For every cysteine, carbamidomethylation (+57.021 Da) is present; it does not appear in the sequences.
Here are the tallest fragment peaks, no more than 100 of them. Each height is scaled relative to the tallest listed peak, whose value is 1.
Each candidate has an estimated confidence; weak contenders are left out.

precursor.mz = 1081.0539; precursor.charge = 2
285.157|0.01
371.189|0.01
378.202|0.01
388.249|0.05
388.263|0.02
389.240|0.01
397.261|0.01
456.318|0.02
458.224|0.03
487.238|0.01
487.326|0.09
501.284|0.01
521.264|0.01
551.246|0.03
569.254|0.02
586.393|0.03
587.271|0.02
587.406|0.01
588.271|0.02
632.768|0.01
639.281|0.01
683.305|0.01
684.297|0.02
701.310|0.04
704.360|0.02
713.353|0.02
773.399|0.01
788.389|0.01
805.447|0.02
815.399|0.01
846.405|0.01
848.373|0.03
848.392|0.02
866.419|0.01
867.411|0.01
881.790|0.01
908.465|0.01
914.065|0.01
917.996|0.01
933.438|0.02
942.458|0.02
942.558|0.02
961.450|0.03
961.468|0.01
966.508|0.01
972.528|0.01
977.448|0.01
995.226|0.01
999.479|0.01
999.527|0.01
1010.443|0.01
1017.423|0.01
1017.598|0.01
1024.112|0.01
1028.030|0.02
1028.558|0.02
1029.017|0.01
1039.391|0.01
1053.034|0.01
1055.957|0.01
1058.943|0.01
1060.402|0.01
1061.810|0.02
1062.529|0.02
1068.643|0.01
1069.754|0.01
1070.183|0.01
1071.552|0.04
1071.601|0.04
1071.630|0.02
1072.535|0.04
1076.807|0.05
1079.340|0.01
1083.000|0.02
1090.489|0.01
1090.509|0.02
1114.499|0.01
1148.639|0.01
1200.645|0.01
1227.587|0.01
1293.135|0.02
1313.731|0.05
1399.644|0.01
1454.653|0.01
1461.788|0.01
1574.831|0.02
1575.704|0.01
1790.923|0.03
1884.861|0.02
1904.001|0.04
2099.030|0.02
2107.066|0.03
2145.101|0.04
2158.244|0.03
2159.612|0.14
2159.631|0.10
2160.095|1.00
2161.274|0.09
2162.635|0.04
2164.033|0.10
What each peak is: 388.249 y3 | 487.326 y4 | 586.393 y5 | 942.558 y8 | 1071.601 y9 | 1200.645 y10 | 1313.731 y11 | 1574.831 y14 | 1790.923 y16 | 1904.001 y17 | 371.189 b3 | 458.224 b4 | 587.271 b5 | 701.310 b7 | 848.373 b8 | 961.468 b9 | 1090.509 b10 | 1575.704 b14 | 569.254 b5-H2O | 683.305 b7-H2O | 684.297 b7-NH3 | 1884.861 b17-NH3 | 1072.535 precursor-NH3 2+
Sequences that fit:
1. EQLSEGGFIEEDQIVVQLK (confidence 0.99)
Calculated mass: 2160.0950 Da; Intensity explained: 20%; Cleavages seen: 12 of 18; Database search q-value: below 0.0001; Protein match: UDP-N-acetylmuramoylalanine--D-glutamate ligase (murD, A0A3M7LGJ2); Protein positions: 238-256; Species: Chryseobacterium nematophagum; Observed mass: 2160.093 Da

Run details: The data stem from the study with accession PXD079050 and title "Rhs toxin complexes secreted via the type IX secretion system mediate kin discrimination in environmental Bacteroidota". The sample was obtained from Chryseobacterium nematophagum. The sample: material: culture supernatant (secreted proteins); time: overnight culture; extract: TCA precipitation. Digestion enzyme: trypsin. What were the spectra measured on? timsTOF HT.